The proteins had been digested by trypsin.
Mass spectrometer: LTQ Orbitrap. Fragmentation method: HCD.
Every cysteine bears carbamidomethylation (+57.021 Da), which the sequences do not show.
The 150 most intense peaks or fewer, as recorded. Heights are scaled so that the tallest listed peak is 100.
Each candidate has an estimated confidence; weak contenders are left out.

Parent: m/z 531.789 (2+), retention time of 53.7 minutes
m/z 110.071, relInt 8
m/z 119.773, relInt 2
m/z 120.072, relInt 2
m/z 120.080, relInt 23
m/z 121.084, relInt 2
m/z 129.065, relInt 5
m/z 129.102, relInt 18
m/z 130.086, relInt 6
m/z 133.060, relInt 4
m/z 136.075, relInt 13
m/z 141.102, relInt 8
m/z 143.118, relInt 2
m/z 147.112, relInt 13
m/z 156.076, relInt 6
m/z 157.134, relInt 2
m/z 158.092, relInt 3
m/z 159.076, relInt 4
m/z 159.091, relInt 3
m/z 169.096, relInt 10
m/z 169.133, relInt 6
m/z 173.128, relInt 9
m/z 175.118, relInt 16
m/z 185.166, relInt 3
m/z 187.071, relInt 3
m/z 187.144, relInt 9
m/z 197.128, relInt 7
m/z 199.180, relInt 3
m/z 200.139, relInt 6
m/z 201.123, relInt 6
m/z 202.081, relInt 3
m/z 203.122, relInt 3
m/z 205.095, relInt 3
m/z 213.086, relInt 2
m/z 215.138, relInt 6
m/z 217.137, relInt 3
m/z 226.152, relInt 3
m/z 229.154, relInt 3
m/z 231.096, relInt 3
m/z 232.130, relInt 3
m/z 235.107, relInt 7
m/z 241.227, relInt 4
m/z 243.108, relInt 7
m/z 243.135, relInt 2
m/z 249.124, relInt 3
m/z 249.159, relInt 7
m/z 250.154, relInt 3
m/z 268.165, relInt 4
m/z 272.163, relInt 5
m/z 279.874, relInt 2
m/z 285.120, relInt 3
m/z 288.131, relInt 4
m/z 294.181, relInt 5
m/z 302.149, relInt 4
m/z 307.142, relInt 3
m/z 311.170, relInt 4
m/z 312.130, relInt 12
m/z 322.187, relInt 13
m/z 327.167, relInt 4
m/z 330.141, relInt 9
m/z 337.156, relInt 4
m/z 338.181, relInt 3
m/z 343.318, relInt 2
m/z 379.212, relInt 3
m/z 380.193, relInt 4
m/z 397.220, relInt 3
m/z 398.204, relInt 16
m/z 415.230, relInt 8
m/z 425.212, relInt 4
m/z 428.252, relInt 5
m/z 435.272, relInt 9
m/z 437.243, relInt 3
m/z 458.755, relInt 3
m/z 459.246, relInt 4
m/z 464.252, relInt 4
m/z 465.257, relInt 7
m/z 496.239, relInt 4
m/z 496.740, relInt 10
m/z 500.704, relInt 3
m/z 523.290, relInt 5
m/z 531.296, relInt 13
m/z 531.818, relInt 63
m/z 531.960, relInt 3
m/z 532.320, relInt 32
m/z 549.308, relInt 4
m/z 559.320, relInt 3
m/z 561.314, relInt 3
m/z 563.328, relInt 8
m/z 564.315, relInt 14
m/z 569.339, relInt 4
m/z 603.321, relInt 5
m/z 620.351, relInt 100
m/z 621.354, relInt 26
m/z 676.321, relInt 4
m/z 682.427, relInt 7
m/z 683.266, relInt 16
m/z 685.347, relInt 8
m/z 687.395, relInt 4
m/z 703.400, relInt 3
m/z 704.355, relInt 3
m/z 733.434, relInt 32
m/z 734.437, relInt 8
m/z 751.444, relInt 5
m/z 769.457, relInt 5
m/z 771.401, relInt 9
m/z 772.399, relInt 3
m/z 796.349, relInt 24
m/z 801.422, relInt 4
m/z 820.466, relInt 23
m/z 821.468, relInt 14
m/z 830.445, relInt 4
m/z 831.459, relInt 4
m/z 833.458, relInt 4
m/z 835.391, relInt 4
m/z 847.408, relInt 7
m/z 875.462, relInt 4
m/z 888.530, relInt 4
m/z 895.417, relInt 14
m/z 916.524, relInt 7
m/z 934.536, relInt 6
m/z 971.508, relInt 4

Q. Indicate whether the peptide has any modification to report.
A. Negative.

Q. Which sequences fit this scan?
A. AGNSIGQLFR (secure)

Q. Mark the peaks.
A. [(120.080, "imm. F"), (121.084, "imm. F 13C"), (129.065, "b_2"), (158.092, "y_1-NH3"), (175.118, "y_1"), (243.108, "b_3"), (312.130, "b_4-H2O"), (322.187, "y_2"), (330.141, "b_4"), (425.212, "b_5-H2O"), (435.272, "y_3"), (458.755, "y_8-H2O^2"), (459.246, "y_8-NH3^2"), (563.328, "y_4"), (603.321, "y_5-NH3"), (620.351, "y_5"), (621.354, "y_5 13C"), (733.434, "y_6"), (734.437, "y_6 13C"), (820.466, "y_7"), (821.468, "y_7 13C")]

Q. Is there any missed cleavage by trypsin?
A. None present.

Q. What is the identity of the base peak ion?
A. Peak m/z 620.351 -> y_5: the last 5 residues (GQLFR), charge 1+.

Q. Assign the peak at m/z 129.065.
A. The ion b_2 gives the peak at m/z 129.065; it corresponds to the first 2 residues (AG), charge 1+.

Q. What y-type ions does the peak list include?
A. y1, y2, y3, y4, y5, y6 and y7.